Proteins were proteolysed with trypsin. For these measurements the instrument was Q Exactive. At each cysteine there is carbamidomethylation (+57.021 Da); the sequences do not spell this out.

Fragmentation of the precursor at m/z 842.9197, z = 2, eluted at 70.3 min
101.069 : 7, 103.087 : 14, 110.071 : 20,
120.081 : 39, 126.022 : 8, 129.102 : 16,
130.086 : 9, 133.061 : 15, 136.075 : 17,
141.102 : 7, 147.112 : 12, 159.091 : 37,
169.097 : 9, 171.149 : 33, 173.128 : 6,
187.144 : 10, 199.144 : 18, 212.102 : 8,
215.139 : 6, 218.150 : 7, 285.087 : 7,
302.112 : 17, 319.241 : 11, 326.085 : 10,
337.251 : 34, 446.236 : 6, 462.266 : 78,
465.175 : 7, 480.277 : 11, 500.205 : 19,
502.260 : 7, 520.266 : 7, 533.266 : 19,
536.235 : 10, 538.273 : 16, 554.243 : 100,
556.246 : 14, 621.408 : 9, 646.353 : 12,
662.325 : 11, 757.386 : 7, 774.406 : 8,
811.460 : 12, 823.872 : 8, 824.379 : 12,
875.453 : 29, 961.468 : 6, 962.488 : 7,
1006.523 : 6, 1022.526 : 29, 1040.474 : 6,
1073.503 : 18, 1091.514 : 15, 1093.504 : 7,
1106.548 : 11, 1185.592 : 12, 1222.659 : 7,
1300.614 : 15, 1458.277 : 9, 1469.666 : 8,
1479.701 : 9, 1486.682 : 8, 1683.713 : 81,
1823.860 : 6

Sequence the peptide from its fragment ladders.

The neutral mass is 1683.825 Da for the 2+ precursor at m/z 842.9197.

y ladder as read from the C-terminus, with water plus a proton (19.018) as the base:
y1 147.112: +128.094 = K
y2 218.150: +71.038 = A
y4 446.236: +228.086 = a gap, perhaps M + P, or N + N
y5 533.266: +87.030 = S
y6 646.353: +113.087 = L/I
y7 774.406: +128.053 = Q
y8 875.453: +101.047 = T
y9 1022.526: +147.073 = F
y10 1185.592: +163.066 = Y
y11 1300.614: +115.022 = D
y12 1486.682: +186.068 = W
The gap from the last y ion to the whole peptide (MH+) is 198.15, which corresponds to possibly V + V

From these steps alone: [198.15 Da]WDYFTQLS[228.086 Da]AK. Leu and Ile weigh the same, so both are written L.

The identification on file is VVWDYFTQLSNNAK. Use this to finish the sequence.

- VV: calculated 198.137, observed 198.15
- NN: calculated 228.086, observed 228.086
Total: 1683.826 Da calculated, 1683.825 Da from the precursor.

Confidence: 99%
Annotated peaks: imm. F (120.081), y1-H2O (129.102), y1-NH3 (130.086), imm. Y (136.075), y1 (147.112), imm. W (159.091), a2 (171.149), b2 (199.144), y2 (218.150), y4 (446.236), internal-WDY (465.175), y5 (533.266), y6 (646.353), y7-NH3 (757.386), y7 (774.406), y8 (875.453), y9 (1022.526), y10 (1185.592), y11 (1300.614), y12-NH3 (1469.666), y12 (1486.682)